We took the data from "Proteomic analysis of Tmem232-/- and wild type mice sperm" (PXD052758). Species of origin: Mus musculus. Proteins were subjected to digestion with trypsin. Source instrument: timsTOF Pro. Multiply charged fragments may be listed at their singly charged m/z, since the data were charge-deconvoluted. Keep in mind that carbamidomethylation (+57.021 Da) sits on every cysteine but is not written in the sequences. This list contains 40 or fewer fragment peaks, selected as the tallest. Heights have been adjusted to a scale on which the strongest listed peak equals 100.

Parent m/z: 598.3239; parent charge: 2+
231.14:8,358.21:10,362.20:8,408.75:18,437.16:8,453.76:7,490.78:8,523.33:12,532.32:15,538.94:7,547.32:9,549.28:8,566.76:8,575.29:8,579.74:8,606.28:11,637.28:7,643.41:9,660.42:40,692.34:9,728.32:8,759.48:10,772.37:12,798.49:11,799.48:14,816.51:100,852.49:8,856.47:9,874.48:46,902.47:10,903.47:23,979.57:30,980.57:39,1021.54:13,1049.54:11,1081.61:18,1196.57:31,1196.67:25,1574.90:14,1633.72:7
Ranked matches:
1. DTYGVRPLFK (99%)
Chemical formula: C56H86N14O15
Mass error: -5.4 ppm
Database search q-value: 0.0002
From protein: Asparagine synthetase [glutamine-hydrolyzing] (Asns, Q61024)
Organism: Mus musculus
Residues whose order the peaks leave open: D1-T2, P7-L8
Explained peaks:
231.14:8 <unknown>,358.21:10 <internal PLF>,362.20:8 <unknown>,408.75:18 <y7++>,437.16:8 <b4>,453.76:7 <unknown>,490.78:8 <unknown>,523.33:12 <unknown>,532.32:15 <unknown>,538.94:7 <unknown>,547.32:9 <unknown>,549.28:8 <unknown>,566.76:8 <unknown>,575.29:8 <unknown>,579.74:8 <unknown>,606.28:11 <unknown>,637.28:7 <unknown>,643.41:9 <unknown>,660.42:40 <y5>,692.34:9 <b6>,728.32:8 <unknown>,759.48:10 <y6>,772.37:12 <b7-NH3>,798.49:11 <unknown>,799.48:14 <y7-NH3>,816.51:100 <y7>,852.49:8 <unknown>,856.47:9 <unknown>,874.48:46 <a8>,902.47:10 <b8>,903.47:23 <unknown>,979.57:30 <y8>,980.57:39 <unknown>,1021.54:13 <a9>,1049.54:11 <b9>,1081.61:18 <unknown>,1196.57:31 <unknown>,1196.67:25 <unknown>,1574.90:14 <unknown>,1633.72:7 <unknown>